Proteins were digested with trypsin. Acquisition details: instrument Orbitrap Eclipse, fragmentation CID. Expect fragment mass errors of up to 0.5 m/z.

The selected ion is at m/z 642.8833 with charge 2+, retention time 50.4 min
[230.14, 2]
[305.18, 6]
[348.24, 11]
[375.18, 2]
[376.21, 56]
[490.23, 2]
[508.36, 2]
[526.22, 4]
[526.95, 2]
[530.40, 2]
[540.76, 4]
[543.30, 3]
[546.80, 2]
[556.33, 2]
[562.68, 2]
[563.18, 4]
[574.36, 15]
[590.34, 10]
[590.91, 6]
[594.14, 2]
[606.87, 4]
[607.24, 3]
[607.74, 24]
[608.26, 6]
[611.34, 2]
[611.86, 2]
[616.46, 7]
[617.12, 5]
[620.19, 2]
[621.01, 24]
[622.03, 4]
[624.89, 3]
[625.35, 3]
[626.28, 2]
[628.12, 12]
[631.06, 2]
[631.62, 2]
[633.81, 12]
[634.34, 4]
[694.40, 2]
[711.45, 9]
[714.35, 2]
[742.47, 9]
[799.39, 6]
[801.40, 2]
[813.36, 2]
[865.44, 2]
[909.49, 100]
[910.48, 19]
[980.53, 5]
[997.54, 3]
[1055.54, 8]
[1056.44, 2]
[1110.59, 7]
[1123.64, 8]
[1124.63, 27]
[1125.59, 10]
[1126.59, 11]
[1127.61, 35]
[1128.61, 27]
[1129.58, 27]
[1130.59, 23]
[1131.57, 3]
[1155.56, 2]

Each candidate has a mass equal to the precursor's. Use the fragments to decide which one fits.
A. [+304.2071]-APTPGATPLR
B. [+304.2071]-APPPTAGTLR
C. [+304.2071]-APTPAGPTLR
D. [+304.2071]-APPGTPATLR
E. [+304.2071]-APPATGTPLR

[+304.2071]-APTPAGPTLR, listed as C. Number of matched b and y ions: 7 for A, 4 for B, 9 for C, 4 for D and 7 for E.

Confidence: 99%
Assigned peaks: 348.24 -> a1, 376.21 -> b1, 526.22 -> y5-NH3, 543.30 -> y5, 556.33 -> b3-H2O, 574.36 -> b3, 633.81 -> p-H2O^2+, 694.40 -> y7-NH3, 711.45 -> y7, 742.47 -> b5, 799.39 -> b6, 909.49 -> y9, 910.48 -> y9 isotope, 980.53 -> b8-NH3, 997.54 -> b8, 1110.59 -> b9